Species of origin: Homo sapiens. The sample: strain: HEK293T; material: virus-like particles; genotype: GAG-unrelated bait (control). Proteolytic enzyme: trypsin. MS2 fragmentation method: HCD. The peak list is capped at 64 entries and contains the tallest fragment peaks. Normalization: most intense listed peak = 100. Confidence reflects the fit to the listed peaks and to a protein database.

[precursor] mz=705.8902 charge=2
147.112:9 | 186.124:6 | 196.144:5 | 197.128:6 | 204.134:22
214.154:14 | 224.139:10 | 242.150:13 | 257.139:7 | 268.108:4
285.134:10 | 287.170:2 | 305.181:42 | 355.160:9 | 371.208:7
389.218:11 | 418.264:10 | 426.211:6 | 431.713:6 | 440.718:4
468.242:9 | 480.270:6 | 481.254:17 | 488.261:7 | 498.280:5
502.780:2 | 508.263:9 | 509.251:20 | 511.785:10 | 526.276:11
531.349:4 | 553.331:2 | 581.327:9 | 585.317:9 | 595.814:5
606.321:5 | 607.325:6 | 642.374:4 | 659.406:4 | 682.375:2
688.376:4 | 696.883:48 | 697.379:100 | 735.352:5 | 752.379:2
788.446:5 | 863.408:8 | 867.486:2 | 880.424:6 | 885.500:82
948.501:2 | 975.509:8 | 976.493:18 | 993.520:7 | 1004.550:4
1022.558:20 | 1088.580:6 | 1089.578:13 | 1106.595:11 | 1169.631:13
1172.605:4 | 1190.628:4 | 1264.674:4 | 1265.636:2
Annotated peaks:
* 147.112 = y1
* 204.134 = y2
* 305.181 = y3
* 418.264 = y4
* 531.349 = y5
* 659.406 = y6
* 788.446 = y7
* 885.500 = y8
* 1022.558 = y9
* 511.785 = y9^2
* 1169.631 = y10
* 585.317 = y10^2
* 242.150 = b2
* 389.218 = b3
* 526.276 = b4
* 752.379 = b6
* 880.424 = b7
* 440.718 = b7^2
* 993.520 = b8
* 1106.595 = b9
* 1264.674 = b11
* 186.124 = y2-H2O
* 287.170 = y3-H2O
* 642.374 = y6-NH3
* 867.486 = y8-H2O
* 1004.550 = y9-H2O
* 502.780 = y9-H2O^2
* 224.139 = b2-H2O
* 371.208 = b3-H2O
* 508.263 = b4-H2O
* 509.251 = b4-NH3
* 735.352 = b6-NH3
* 863.408 = b7-NH3
* 431.713 = b7-H2O^2
* 975.509 = b8-H2O
* 976.493 = b8-NH3
* 1088.580 = b9-H2O
* 1089.578 = b9-NH3
* 1190.628 = b10-NH3
* 595.814 = b10-NH3^2
* 214.154 = a2
* 498.280 = a4
* 696.883 = precursor-H2O^2
* 697.379 = precursor-NH3^2
* 257.139 = internal FH-CO
* 285.134 = internal FH
* 355.160 = internal PEQ
* 468.242 = internal PEQL
* 581.327 = internal PEQLI
* 682.375 = internal PEQLIT
Candidate: QLFHPEQLITGK [likely]; or QIFHPEQLITGK [long shot]
Precursor neutral mass: 1409.766 Da